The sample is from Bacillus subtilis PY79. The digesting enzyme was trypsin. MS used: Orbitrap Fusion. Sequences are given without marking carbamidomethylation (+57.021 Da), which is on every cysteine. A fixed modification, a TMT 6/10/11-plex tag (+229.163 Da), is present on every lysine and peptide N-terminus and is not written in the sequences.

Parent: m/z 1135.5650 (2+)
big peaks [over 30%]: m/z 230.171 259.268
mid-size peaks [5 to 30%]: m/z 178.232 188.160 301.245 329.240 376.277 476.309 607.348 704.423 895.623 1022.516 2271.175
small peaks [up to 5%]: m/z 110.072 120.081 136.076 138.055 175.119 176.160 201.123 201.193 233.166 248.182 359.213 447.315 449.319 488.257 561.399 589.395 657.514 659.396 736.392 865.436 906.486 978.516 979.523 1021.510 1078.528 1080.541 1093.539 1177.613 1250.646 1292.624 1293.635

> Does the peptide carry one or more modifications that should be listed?
Nope.

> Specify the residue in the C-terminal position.
It is lysine (K).

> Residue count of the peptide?
Its length is 16 residues.

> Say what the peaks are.
- 120.08: F immonium
- 230.17: cleaved tag
- 301.25: a1
- 329.24: b1
- 376.28: y1
- 447.32: y2
- 476.31: b2
- 561.40: a3
- 589.40: b3
- 607.35: y3
- 704.42: b4
- 736.39: y4
- 865.44: y5
- 906.49: b6
- 978.52: y6
- 1021.51: b7
- 1078.53: b8
- 1093.54: y7
- 1177.61: b9
- 1292.62: b10

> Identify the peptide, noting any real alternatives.
VFIDSDDGVDIEECAK (high)

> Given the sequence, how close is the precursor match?
The deviation from the calculated m/z of 1135.5668 is -1.6 ppm.

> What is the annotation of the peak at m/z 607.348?
Ion y3 is the peak at m/z 607.348: the last 3 residues (CAK), charge 1+.

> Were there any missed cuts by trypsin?
There are none.